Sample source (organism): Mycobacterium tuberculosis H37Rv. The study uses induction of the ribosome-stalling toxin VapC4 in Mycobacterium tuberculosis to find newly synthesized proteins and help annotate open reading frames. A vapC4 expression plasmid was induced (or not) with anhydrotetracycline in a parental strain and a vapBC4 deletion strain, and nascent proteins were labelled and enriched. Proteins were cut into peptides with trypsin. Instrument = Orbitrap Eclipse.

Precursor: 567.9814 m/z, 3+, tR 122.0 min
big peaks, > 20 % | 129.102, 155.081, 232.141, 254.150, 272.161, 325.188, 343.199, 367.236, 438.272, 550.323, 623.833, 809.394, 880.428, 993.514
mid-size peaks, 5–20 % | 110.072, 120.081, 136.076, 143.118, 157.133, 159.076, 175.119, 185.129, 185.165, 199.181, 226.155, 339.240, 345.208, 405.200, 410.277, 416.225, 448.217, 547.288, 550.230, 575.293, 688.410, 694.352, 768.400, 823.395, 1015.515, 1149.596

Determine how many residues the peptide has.
17 residues.

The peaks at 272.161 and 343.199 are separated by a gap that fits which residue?
Peak-to-peak difference 71.038; matches alanine (A), residue mass 71.037.

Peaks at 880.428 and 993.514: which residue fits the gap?
The difference is 113.086, which corresponds to leucine or isoleucine (L/I), residue mass 113.084.

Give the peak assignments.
{"y1 +R": 175.119, "y2 +G": 232.141, "y7": 809.394, "y7^2+": 405.200, "y8 +A": 880.428, "y9 +I": 993.514, "y11 +GV": 1149.596, "y12^2+ +P": 623.833, "b2 +AS": 159.076, "b3 +I": 272.161, "b4 +A": 343.199, "b3-18": 254.150, "b4-18": 325.188, "b5-18": 438.272, "int. PG": 155.081, "int. IA-28": 157.133, "int. IA": 185.129, "int. IPGV": 367.236, "Imm-H": 110.072}

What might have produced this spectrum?
ASIAIPGVIAPHEVDGR
How sure: very strong

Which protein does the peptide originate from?
Uncharacterized NTE family protein Rv1063c (Rv1063c, P9WIY9), residues 146 to 162.

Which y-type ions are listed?
y1, y2, y7, y8, y9, y11 and y12.

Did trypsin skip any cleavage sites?
No.

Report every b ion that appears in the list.
b2, b3 and b4.